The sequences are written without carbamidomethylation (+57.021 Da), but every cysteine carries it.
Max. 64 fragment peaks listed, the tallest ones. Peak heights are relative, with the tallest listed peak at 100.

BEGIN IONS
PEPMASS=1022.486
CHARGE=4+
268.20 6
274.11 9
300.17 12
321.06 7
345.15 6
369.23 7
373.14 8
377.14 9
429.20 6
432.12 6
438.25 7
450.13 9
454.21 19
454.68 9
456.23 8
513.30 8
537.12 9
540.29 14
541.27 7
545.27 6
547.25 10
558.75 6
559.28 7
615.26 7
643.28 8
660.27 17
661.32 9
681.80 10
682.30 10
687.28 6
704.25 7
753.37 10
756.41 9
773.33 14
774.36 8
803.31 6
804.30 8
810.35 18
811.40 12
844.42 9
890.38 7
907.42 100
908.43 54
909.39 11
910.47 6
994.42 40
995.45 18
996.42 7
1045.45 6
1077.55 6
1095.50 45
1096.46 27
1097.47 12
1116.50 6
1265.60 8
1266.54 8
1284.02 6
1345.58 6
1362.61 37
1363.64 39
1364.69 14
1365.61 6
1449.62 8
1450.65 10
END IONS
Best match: LDAVNFIASNASCIVSDAVAGICCESPGLTSPGGGVYTTR (good)
PTMs: only the fixed ones | Molecular formula: C172H276N48O61S3 | Calculated mass: 4085.9133 Da | Share of listed intensity explained: 69% | Cleavages seen: 18 of 39 | Source protein: Phycobilisome protein (Tery_0984, Q117G0) | Residues the ladder does not order: L1-A3, V4-N5, S9-N10, S12-C13, I14-E25, G28-L29, G34-V36, T38-R40
Annotated peaks: {"300.17": "b3", "377.14": "y3", "454.21": "y9 2+", "513.30": "b5", "540.29": "y4", "643.28": "b6-NH3", "660.27": "b6", "661.32": "b6 M+1", "681.80": "y14 2+", "753.37": "y7", "756.41": "b7-NH3", "773.33": "b7", "774.36": "b7 M+1", "810.35": "y8", "844.42": "b8", "890.38": "y9-NH3", "907.42": "y9", "908.43": "y9 M+1", "994.42": "y10", "995.45": "y10 M+1", "1045.45": "b10", "1077.55": "y11-H2O", "1095.50": "y11", "1096.46": "y11 M+1", "1116.50": "b11", "1265.60": "y13", "1362.61": "y14 or y27 2+", "1363.64": "b13", "1364.69": "b13 M+1", "1449.62": "y15"}

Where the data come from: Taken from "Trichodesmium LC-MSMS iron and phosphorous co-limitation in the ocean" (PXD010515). Sampled organism(s): Trichodesmium erythraeum IMS101. Recorded for this sample: strain: IMS101. Protease for the digest: trypsin. Instrument = Orbitrap Fusion. Fragment tolerance: 0.5 m/z.